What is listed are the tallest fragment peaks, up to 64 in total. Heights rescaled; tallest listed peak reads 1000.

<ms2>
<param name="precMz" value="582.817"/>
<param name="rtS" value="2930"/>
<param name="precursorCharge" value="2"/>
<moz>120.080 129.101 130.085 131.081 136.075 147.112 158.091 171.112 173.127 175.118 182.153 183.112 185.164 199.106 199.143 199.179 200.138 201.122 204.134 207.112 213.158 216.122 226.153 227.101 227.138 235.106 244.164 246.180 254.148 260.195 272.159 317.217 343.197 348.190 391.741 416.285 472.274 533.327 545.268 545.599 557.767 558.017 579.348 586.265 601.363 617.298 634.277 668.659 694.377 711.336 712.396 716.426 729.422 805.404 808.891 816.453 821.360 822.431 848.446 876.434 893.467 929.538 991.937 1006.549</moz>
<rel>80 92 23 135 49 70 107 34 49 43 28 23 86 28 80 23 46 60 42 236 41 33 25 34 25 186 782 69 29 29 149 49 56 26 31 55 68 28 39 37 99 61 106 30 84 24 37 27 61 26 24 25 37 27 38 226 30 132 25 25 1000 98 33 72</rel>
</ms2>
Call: [Carbamidomethyl]-TIAQDYGVLK - moderate
Neutral mass: 1163.619 Da
Identified fragments: 129.101 = y1-H2O, 130.085 = y1-NH3, 131.081 = a1, 136.075 = Y immonium, 147.112 = y1, 185.164 = int(VL-CO), 213.158 = int(VL), 244.164 = a2, 254.148 = b2-H2O, 260.195 = y2, 272.159 = b2, 343.197 = b3, 416.285 = y4, 579.348 = y5, 694.377 = y6, 805.404 = y7-NH3, 822.431 = y7, 876.434 = y8-NH3, 893.467 = y8, 1006.549 = y9

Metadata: Sample organism: Homo sapiens. Exploratory study of the proteome of neuromelanin granules and the surrounding substantia nigra tissue, isolated by laser microdissection from post-mortem brains of dementia with Lewy bodies cases and healthy controls. Global label-free data-dependent proteomics was validated by targeted parallel reaction monitoring. Enzyme: trypsin. Peptides were fragmented with HCD and the spectra were recorded on Orbitrap Fusion Lumos.